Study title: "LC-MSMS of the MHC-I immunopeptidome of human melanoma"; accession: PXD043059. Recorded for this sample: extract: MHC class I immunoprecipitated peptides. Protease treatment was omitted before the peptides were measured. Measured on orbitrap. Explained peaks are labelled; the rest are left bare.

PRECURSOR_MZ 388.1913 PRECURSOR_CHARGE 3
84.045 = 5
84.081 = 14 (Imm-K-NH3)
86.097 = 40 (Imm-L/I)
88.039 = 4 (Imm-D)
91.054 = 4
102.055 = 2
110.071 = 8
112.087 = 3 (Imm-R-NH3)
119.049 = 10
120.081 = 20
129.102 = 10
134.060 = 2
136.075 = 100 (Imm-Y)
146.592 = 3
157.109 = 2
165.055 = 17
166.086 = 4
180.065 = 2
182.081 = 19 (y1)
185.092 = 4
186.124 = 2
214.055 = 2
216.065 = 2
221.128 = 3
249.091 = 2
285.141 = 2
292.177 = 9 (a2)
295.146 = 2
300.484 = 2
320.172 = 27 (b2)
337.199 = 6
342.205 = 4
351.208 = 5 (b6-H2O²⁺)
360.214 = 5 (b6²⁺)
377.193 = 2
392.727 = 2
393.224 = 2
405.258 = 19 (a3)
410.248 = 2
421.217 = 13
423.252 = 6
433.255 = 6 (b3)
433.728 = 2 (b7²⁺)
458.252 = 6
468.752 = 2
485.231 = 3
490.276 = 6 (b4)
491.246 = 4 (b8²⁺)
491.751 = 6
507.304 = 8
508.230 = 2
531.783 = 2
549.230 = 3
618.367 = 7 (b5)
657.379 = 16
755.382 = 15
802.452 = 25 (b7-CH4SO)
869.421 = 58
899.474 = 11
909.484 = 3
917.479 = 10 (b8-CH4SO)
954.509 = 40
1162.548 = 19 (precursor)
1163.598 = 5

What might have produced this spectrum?
#1 RYIGKTM(ox)DY | 0.99

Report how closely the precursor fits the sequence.
That is an error of +2.8 ppm, since the calculated m/z is 388.1902.

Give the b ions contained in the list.
b2, b3, b4, b5, b6, b7 and b8.